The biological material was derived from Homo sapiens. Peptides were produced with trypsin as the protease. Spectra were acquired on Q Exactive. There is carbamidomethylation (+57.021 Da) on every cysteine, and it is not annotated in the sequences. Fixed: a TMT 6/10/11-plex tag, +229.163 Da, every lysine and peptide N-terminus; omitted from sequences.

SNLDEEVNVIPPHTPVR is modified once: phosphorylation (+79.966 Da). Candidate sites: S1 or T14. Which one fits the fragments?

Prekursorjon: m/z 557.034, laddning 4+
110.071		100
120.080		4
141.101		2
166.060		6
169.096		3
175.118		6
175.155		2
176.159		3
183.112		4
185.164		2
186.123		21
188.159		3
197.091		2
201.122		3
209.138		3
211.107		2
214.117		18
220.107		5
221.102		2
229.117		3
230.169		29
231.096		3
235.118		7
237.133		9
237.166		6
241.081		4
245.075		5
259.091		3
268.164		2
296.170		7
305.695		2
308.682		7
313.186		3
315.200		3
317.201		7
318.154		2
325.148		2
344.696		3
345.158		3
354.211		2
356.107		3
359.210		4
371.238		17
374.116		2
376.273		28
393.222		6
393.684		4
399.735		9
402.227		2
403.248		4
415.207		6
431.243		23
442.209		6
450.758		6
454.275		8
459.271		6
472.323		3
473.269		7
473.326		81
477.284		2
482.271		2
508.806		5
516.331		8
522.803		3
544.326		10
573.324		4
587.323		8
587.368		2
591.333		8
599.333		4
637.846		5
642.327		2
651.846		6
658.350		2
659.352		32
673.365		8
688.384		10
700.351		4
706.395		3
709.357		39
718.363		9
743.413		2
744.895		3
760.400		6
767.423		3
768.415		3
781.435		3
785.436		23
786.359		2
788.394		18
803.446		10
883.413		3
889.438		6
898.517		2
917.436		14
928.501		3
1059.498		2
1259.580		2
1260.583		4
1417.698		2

Judged by b2 at 431.243, b4 at 659.352 and b5 at 788.394, the fit is to T14 and not to S1. The modification resides on T14; written in full, SNLDEEVNVIPPHT[Phospho]PVR.

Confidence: confident, 99%
Fragment ions: [(175.118, "y1 +R"), (371.238, "y3 +PV"), (186.123, "y3²⁺"), (345.158, "y5²⁺ +HT[Phospho]"), (786.359, "y6 +P"), (393.684, "y6²⁺"), (883.413, "y7 +P"), (442.209, "y7²⁺"), (317.201, "b1 +S"), (431.243, "b2 +N"), (544.326, "b3 +L"), (659.352, "b4 +D"), (788.394, "b5 +E"), (917.436, "b6 +E"), (354.211, "y3-NH3"), (454.275, "y4-H3PO4"), (591.333, "y5-H3PO4"), (296.170, "y5-H3PO4²⁺"), (688.384, "y6-H3PO4"), (344.696, "y6-H3PO4²⁺"), (785.436, "y7-H3PO4"), (393.222, "y7-H3PO4²⁺"), (898.517, "y8-H3PO4"), (642.327, "b4-NH3"), (403.248, "a2"), (516.331, "a3"), (760.400, "a5"), (889.438, "a6"), (201.122, "int. LD-CO"), (214.117, "int. VN"), (229.117, "int. LD"), (231.096, "int. EE-CO"), (235.118, "int. PH"), (241.081, "int. EE-H2O"), (245.075, "int. DE"), (259.091, "int. EE"), (313.186, "int. VNV"), (356.107, "int. DEE-H2O"), (374.116, "int. DEE"), (110.071, "immonium H"), (230.169, "cleaved tag")]